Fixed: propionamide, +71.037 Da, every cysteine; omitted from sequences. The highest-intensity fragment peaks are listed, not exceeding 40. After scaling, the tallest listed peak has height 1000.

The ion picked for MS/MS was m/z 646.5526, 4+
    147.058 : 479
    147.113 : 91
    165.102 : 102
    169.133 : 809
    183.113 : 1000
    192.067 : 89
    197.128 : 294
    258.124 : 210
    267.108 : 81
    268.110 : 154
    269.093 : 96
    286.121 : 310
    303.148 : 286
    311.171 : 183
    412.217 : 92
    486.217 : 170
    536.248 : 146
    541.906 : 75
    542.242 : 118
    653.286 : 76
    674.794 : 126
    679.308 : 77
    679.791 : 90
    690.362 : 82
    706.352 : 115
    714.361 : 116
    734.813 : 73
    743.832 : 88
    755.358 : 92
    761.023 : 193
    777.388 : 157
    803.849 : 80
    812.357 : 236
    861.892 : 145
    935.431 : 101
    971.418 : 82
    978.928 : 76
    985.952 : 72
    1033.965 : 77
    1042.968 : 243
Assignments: nothing assigned
Sequence: unknown
Observed mass: 2582.181 Da

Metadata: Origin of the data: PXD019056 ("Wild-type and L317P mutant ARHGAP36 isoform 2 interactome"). The sample was obtained from Mus musculus. Experimental condition: strain: NIH-3T3; material: fibroblast cells; treatment: retroviral transduction of ARHGAP36-LAP; time: 24 hours after transduction; medium: DMEM with 10% calf serum; extract: LAP tandem affinity purification (anti-GFP and S-protein beads), on-bead digest. Proteins were cut into peptides with trypsin.